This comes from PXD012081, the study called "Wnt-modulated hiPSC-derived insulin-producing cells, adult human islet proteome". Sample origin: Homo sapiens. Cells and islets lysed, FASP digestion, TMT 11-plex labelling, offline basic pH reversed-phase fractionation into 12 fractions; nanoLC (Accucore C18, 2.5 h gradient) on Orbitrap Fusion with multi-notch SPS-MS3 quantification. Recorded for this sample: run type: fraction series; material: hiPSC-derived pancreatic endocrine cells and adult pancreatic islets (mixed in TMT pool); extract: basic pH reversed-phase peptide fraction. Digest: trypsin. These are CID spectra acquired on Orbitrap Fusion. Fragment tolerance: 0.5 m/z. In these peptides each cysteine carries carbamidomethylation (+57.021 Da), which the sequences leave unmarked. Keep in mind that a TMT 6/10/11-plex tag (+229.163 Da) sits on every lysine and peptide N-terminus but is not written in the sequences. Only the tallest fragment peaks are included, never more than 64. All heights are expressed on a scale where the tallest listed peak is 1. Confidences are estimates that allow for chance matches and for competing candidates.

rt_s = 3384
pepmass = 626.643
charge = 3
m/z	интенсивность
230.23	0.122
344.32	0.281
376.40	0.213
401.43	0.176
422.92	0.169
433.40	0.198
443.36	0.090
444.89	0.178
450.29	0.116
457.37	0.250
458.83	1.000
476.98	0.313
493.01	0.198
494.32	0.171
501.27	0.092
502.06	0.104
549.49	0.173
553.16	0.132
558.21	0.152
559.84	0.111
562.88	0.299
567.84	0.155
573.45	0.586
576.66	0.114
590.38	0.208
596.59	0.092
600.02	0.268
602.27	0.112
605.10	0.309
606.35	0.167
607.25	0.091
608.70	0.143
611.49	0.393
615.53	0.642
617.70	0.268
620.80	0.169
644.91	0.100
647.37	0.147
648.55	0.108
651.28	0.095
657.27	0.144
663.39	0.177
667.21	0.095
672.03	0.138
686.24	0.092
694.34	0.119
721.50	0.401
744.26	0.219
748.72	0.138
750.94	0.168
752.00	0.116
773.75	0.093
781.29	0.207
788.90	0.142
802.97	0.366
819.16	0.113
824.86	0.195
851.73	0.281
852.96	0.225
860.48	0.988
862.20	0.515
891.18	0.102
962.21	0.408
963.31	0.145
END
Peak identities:
| m/z | ion |
|---|---|
| 657.27 | y5 |
| 744.26 | y6 |
| 596.59 | y10^2 |
| 344.32 | b3^2 |
| 401.43 | b4^2 |
| 458.83 | b5^2 |
| 567.84 | b7^2 |
| 611.49 | b8^2 |
| 721.50 | b10^2 |
| 802.97 | b11^2 |
| 494.32 | y4 or b6^2 |
| 620.80 | p-H2O^3 |
Candidate sequences:
1. WRDNDAFSYGYVR 0.99
Mods: only the fixed ones
Molecular formula: C83[13C]4H121N22[15N]O24
Calculated monoisotopic mass: 1876.9059 Da
Bond coverage: 7 of 12
Protein: Zinc transporter 7 (SLC30A7, Q8NEW0)